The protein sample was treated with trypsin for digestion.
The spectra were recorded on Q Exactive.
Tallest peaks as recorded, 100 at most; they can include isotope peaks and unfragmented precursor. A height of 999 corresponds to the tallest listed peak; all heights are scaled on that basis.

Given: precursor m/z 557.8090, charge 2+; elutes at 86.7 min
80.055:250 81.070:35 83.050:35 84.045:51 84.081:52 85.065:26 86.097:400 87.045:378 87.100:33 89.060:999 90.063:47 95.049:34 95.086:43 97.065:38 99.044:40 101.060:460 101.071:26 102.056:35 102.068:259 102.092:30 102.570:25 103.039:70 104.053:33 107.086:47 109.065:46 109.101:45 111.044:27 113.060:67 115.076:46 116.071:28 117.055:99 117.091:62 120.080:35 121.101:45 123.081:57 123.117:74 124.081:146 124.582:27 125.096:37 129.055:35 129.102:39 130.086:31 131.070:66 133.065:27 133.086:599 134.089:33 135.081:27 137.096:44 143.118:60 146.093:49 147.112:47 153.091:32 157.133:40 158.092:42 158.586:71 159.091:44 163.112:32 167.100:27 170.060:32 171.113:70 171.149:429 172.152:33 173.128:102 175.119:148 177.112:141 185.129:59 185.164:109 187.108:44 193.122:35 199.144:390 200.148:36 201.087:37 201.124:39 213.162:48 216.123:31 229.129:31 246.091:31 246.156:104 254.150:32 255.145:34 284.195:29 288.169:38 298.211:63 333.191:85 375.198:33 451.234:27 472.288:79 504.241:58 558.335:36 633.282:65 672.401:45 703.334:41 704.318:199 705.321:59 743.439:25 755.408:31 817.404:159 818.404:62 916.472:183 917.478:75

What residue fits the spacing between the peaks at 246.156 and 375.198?
Observed 129.042, residue mass 129.043, matched to glutamate (E).

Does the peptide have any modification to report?
Yes, specifically deamidation on Q6.

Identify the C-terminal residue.
The residue is arginine (R).

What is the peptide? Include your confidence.
VVVLAQ[+0.9840]EEAR
Estimated confidence: confident, 99%

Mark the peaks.
171.149 = a2, 86.097 = imm. L/I, 199.144 = b2, 704.318 = y6, 916.472 = y8, 817.404 = y7, 175.119 = y1, 246.156 = y2, 917.478 = y8 iso1, 633.282 = y5, 298.211 = b3, 818.404 = y7 iso1, 705.321 = y6 iso1, 504.241 = y4, 84.045 = imm. E-H2O, 158.092 = y1-NH3, 200.148 = b2 iso1, 102.056 = imm. E, 172.152 = a2 iso1, 375.198 = y3, 87.100 = imm. L/I iso1, 229.129 = y2-NH3, 284.195 = internal-VLA

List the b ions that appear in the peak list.
b2 and b3.

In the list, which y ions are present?
y1, y2, y3, y4, y5, y6, y7 and y8.

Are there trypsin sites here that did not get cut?
It has none.

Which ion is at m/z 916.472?
Peak at m/z 916.472, assigned y8: the last 8 residues (VLAQEEAR), charge 1+.